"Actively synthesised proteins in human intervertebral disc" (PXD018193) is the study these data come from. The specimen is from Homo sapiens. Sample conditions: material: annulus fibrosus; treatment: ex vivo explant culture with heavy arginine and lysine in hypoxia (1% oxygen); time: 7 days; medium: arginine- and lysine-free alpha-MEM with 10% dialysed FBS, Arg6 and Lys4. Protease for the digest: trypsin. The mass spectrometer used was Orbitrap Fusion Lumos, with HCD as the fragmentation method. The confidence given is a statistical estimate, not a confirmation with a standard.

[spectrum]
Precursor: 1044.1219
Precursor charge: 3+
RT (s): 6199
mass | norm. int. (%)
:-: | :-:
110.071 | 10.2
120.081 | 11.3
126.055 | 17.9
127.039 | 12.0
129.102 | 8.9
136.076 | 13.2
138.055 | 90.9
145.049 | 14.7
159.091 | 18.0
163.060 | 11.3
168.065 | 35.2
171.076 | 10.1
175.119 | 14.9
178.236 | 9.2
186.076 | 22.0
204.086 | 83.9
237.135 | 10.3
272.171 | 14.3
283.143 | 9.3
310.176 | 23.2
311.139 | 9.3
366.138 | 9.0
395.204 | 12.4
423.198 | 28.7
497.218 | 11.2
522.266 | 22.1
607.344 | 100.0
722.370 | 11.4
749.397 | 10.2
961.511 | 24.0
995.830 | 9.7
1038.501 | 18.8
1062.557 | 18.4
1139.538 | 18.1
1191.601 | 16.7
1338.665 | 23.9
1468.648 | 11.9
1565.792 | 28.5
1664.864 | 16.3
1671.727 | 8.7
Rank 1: no reliable match